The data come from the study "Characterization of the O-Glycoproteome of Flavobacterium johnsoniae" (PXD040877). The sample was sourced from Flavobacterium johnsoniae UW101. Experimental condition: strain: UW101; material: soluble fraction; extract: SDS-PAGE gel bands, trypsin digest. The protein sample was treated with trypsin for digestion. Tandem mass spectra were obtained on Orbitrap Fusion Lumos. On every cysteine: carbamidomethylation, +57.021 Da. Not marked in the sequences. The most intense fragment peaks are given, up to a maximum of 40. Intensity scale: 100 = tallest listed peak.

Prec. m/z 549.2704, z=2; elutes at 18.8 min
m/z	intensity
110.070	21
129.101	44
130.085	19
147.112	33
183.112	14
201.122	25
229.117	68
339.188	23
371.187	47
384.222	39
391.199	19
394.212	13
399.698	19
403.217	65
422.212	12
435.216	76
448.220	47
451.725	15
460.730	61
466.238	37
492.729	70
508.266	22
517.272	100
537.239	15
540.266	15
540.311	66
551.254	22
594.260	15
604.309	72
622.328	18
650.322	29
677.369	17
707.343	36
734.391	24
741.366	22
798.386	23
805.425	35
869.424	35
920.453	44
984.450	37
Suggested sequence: IDAGHGVGPM(ox)K
Posterior probability: 0.99
Alternative assignments: none
Modified residues: oxidation on M10
Molecular formula: C46H76N14O15S
Error: -6.6 ppm
Explained intensity: 90%
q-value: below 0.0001
Taxon: Flavobacterium johnsoniae
Precursor neutral mass: 1096.526 Da
Annotation: 517.272 is precursor-CH4SO²⁺, 435.216 is y9²⁺, 604.309 is y6, 492.729 is y10²⁺, 229.117 is b2, 540.311 is y6-CH4SO, 403.217 is y9-CH4SO²⁺, 460.730 is y10-CH4SO²⁺, 371.187 is y7²⁺, 448.220 is y4, 129.101 is y1-H2O, 920.453 is y10-CH4SO, 384.222 is y4-CH4SO, 984.450 is y10, 707.343 is b8, 869.424 is y9, 805.425 is y9-CH4SO, 147.112 is y1, 650.322 is b7, 201.122 is a2, 734.391 is y8-CH4SO, 798.386 is y8, 339.188 is y7-CH4SO²⁺, 741.366 is y7, 551.254 is b6, 110.070 is immonium H, 399.698 is y8²⁺, 130.085 is y1-NH3, 391.199 is y3, 622.328 is a7, 677.369 is y7-CH4SO, 540.266 is precursor-H2O²⁺